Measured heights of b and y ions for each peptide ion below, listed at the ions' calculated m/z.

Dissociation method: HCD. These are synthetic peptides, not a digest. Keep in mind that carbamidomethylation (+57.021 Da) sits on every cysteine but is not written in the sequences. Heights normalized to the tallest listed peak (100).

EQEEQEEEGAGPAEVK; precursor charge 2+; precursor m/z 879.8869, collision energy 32
mz[147.113] = 16 (y1)
mz[246.181] = 37 (y2)
mz[258.108] = 63 (b2)
mz[375.224] = 13 (y3)
mz[387.151] = 41 (b3)
mz[516.194] = 14 (b4)
mz[543.314] = 48 (y5)
mz[600.335] = 89 (y6)
mz[644.252] = 6 (b5)
mz[671.372] = 22 (y7)
mz[728.394] = 100 (y8)
mz[773.295] = 7 (b6)
mz[857.436] = 54 (y9)
mz[902.337] = 5 (b7)
mz[986.479] = 55 (y10)
mz[1115.521] = 66 (y11)
mz[1243.580] = 28 (y12)
mz[1372.623] = 28 (y13)
mz[1501.665] = 25 (y14)

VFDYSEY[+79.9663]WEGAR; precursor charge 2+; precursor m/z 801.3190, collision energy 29
mz[175.119] = 16 (y1)
mz[247.144] = 30 (b2)
mz[303.178] = 23 (y3)
mz[362.171] = 62 (b3)
mz[432.220] = 5 (y4)
mz[525.234] = 3 (b4)
mz[539.206] = 11 (y8^2)
mz[618.299] = 21 (y5)
mz[620.737] = 12 (y9^2)
mz[751.785] = 4 (y11^2)
mz[861.329] = 31 (y6)
mz[990.372] = 31 (y7)
mz[1077.404] = 100 (y8)
mz[1240.467] = 38 (y9)
mz[1355.494] = 85 (y10)
mz[1356.482] = 28 (b10)
mz[1502.562] = 4 (y11)

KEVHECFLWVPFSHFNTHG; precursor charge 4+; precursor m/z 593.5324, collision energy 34
mz[213.098] = 17 (y2)
mz[247.640] = 2 (b4^2)
mz[312.161] = 5 (b5^2)
mz[314.146] = 6 (y3)
mz[348.495] = 4 (y9^3)
mz[356.662] = 10 (y6^2)
mz[357.213] = 2 (b3)
mz[392.176] = 14 (b6^2)
mz[400.178] = 9 (y7^2)
mz[428.189] = 6 (y4)
mz[465.711] = 18 (b7^2)
mz[473.712] = 9 (y8^2)
mz[494.272] = 14 (b4)
mz[522.238] = 100 (y9^2)
mz[571.773] = 15 (y10^2)
mz[575.257] = 14 (y5)
mz[615.292] = 15 (b9^2)
mz[623.315] = 3 (b5)
mz[664.812] = 9 (y11^2)
mz[712.316] = 7 (y6)
mz[721.354] = 1 (y12^2)
mz[783.345] = 4 (b6)
mz[799.348] = 12 (y7)
mz[930.414] = 6 (b7)
mz[946.417] = 5 (y8)
mz[1043.469] = 31 (y9)
mz[1142.538] = 2 (y10)
mz[1229.577] = 2 (b9)

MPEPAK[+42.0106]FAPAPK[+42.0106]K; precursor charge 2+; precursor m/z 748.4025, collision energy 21
mz[147.113] = 11 (y1)
mz[229.101] = 10 (b2)
mz[358.143] = 63 (b3)
mz[414.271] = 59 (y3)
mz[526.233] = 6 (b5)
mz[569.835] = 100 (y10^2)
mz[582.361] = 47 (y5)
mz[634.356] = 38 (y11^2)
mz[653.398] = 28 (y6)
mz[682.882] = 86 (y12^2)
mz[696.339] = 25 (b6)
mz[800.466] = 31 (y7)
mz[843.407] = 17 (b7)
mz[914.444] = 34 (b8)
mz[970.572] = 12 (y8)
mz[1041.609] = 4 (y9)
mz[1082.534] = 64 (b10)
mz[1138.662] = 93 (y10)
mz[1267.704] = 17 (y11)
mz[1349.692] = 14 (b12)
mz[1364.757] = 4 (y12)

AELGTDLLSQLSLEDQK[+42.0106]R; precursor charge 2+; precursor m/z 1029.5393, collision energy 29
mz[175.119] = 14 (y1)
mz[201.087] = 13 (b2)
mz[314.171] = 13 (b3)
mz[345.224] = 4 (y2)
mz[473.283] = 22 (y3)
mz[587.267] = 13 (b6)
mz[588.310] = 22 (y4)
mz[700.351] = 18 (b7)
mz[717.353] = 29 (y5)
mz[813.435] = 10 (b8)
mz[830.437] = 19 (y6)
mz[900.467] = 5 (b9)
mz[917.469] = 76 (y7)
mz[1030.553] = 75 (y8)
mz[1141.610] = 17 (b11)
mz[1158.611] = 24 (y9)
mz[1228.642] = 10 (b12)
mz[1245.643] = 100 (y10)
mz[1341.726] = 3 (b13)
mz[1358.727] = 34 (y11)
mz[1471.812] = 10 (y12)
mz[1586.838] = 10 (y13)

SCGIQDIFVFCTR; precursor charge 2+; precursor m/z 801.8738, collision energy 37
mz[175.119] = 25 (y1)
mz[248.070] = 53 (b2)
mz[276.167] = 12 (y2)
mz[305.091] = 100 (b3)
mz[418.175] = 11 (b4)
mz[436.197] = 24 (y3)
mz[583.266] = 54 (y4)
mz[661.261] = 4 (b6)
mz[682.334] = 37 (y5)
mz[829.403] = 86 (y6)
mz[942.487] = 69 (y7)
mz[1057.514] = 60 (y8)
mz[1167.550] = 8 (b10)
mz[1185.572] = 74 (y9)
mz[1298.656] = 6 (y10)
mz[1355.678] = 29 (y11)

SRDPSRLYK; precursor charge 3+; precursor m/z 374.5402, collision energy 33
mz[147.113] = 15 (y1)
mz[180.087] = 1 (b3^2)
mz[244.140] = 15 (b2)
mz[272.130] = 2 (b5^2)
mz[310.176] = 7 (y2)
mz[350.180] = 92 (b6^2)
mz[359.167] = 100 (b3)
mz[382.227] = 26 (y6^2)
mz[406.722] = 15 (b7^2)
mz[423.260] = 2 (y3)
mz[439.740] = 1 (y7^2)
mz[456.220] = 4 (b4)
mz[488.254] = 9 (b8^2)
mz[543.252] = 9 (b5)
mz[579.361] = 3 (y4)
mz[666.393] = 24 (y5)
mz[763.446] = 2 (y6)
mz[812.437] = 1 (b7)

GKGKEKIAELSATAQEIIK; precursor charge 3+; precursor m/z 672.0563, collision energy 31
mz[147.113] = 48 (y1)
mz[186.124] = 76 (b2)
mz[260.197] = 40 (y2)
mz[314.692] = 2 (b6^2)
mz[371.240] = 24 (b4)
mz[373.281] = 20 (y3)
mz[401.737] = 7 (y7^2)
mz[406.753] = 24 (b8^2)
mz[437.256] = 4 (y8^2)
mz[471.274] = 61 (b9^2)
mz[500.283] = 10 (b5)
mz[502.324] = 19 (y4)
mz[527.816] = 73 (b10^2)
mz[537.314] = 1 (y10^2)
mz[571.332] = 38 (b11^2)
mz[606.851] = 26 (b12^2)
mz[628.378] = 17 (b6)
mz[630.382] = 26 (y5)
mz[657.375] = 18 (b13^2)
mz[692.893] = 11 (b14^2)
mz[693.896] = 4 (y13^2)
mz[701.419] = 57 (y6)
mz[741.462] = 19 (b7)
mz[756.923] = 12 (b15^2)
mz[757.943] = 6 (y14^2)
mz[802.467] = 83 (y7)
mz[812.499] = 15 (b8)
mz[821.444] = 24 (b16^2)
mz[822.464] = 13 (y15^2)
mz[873.504] = 65 (y8)
mz[877.986] = 7 (b17^2)
mz[886.512] = 4 (y16^2)
mz[915.023] = 20 (y17^2)
mz[934.528] = 2 (b18^2)
mz[941.541] = 24 (b9)
mz[960.536] = 100 (y9)
mz[1054.625] = 10 (b10)
mz[1073.620] = 23 (y10)
mz[1141.658] = 4 (b11)
mz[1202.663] = 7 (y11)
mz[1212.695] = 4 (b12)
mz[1273.700] = 8 (y12)
mz[1386.784] = 4 (y13)

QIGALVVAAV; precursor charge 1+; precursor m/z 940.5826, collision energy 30
mz[242.150] = 97 (b2)
mz[299.171] = 48 (b3)
mz[370.208] = 91 (b4)
mz[483.293] = 90 (b5)
mz[582.361] = 100 (b6)
mz[681.429] = 36 (b7)
mz[752.466] = 18 (b8)
mz[823.504] = 22 (b9)